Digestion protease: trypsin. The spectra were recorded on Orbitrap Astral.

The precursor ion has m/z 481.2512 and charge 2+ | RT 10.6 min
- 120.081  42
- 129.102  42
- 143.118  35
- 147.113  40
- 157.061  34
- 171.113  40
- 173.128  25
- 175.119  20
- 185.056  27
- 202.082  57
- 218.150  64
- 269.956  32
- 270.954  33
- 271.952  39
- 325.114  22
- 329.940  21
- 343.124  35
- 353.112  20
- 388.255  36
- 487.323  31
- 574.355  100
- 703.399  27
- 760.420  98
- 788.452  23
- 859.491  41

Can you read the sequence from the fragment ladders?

Converting the precursor at m/z 481.2512 (2+) to neutral mass gives 960.488 Da.

y series, C-terminal residue first, counted from water plus a proton (19.018):
y1 147.113: +128.095 = K
y2 218.150: +71.037 = A
y4 388.255: +170.105 = possibly A + V, or G + L/I (order not shown)
y5 487.323: +99.068 = V
y6 574.355: +87.032 = S
y7 703.399: +129.044 = E
y8 760.420: +57.021 = G
Taking the last y ion from MH+ leaves 201.08 = possibly N + S (order not shown)

The steps fix <201.08>GESV<170.105>AK, where a mass stands for residues that they leave open.

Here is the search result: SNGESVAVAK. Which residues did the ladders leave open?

201.08: SN, 201.075 by calculation
170.105: AV, 170.106 by calculation
Its calculated mass is 960.488 Da, and the precursor gives 960.488.

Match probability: 0.99
Matched peaks:
m/z 129.102: y1-H2O
m/z 143.118: int(VA-CO)
m/z 147.113: y1
m/z 171.113: int(VA)
m/z 185.056: b2-NH3
m/z 202.082: b2
m/z 218.150: y2
m/z 388.255: y4
m/z 487.323: y5
m/z 574.355: y6
m/z 703.399: y7
m/z 760.420: y8